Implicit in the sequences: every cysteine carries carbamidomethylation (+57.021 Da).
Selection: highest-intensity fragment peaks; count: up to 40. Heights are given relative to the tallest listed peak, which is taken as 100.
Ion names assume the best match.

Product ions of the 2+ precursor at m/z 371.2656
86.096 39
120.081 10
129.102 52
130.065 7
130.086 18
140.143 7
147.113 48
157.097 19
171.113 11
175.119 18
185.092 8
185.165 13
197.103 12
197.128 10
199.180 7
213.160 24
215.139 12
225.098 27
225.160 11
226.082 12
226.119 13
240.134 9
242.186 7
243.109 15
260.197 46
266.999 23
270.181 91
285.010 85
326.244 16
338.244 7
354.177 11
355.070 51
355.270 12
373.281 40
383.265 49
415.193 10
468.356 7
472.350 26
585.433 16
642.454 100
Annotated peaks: y_1 = 147.113, y_2 = 260.197, y_3 = 373.281, y_4 = 472.350, y_5 = 585.433, y_6 = 642.454, b_2 = 157.097, b_3 = 270.181, y_1-NH3 = 130.086, y_3-H2O = 355.270, a_2 = 129.102, a_3 = 242.186, internal GL = 171.113, internal LV-CO = 185.165, internal LV = 213.160, internal LVL = 326.244, internal GLVL = 383.265, Imm-L/I = 86.096
Suggested sequence: VGLVLLK 99%
Modified residues: none
Mass error: +0.9 ppm
Explained intensity: 63%
Bonds covered: 6 of 6
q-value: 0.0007
Protein: TBC1 domain family member 10A (TBC1D10A, Q9BXI6)
Location: 306-312
Protein's organism: Homo sapiens
Observed mass: 740.517 Da

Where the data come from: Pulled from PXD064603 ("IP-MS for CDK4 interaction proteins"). Sample: Homo sapiens. Sample details: strain: HEK-293T; material: cells; genotype: Flag-CDK4 overexpression; treatment: anti-Flag immunoprecipitation; time: 48 h after transfection; extract: Flag M2-agarose pull-down, SDS-PAGE. Cleaved with trypsin. These are HCD spectra acquired on Orbitrap Fusion Lumos.